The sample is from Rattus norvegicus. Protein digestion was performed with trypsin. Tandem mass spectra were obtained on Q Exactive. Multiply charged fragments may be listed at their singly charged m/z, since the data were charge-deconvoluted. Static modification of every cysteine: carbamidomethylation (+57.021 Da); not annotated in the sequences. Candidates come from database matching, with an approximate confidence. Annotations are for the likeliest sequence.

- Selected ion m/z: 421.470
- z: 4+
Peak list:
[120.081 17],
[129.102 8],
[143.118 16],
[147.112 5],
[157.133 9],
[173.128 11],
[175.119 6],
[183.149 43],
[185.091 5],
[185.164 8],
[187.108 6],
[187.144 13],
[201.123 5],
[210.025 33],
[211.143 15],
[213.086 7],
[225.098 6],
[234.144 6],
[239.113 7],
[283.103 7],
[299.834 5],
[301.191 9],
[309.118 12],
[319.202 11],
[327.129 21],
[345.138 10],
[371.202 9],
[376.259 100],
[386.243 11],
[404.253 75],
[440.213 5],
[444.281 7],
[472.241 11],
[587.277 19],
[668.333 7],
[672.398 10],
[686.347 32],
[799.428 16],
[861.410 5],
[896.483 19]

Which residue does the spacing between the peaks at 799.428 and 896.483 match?
gap=97.055; residue=proline (P); residue mass=97.053

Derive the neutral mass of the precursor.
1681.851 Da, from (m/z − 1.00728) × 4.

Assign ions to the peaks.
{"y6": 686.347, "b3-H2O": 327.129, "y8": 896.483, "y7": 799.428, "b3": 345.138, "y3": 371.202, "y1-H2O": 129.102, "b2-H2O": 213.086, "y6-H2O": 668.333, "y2": 234.144, "y1": 147.112, "b4-H2O": 440.213}

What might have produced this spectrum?
ETNLESLPLVDTHSK (confidence 99%)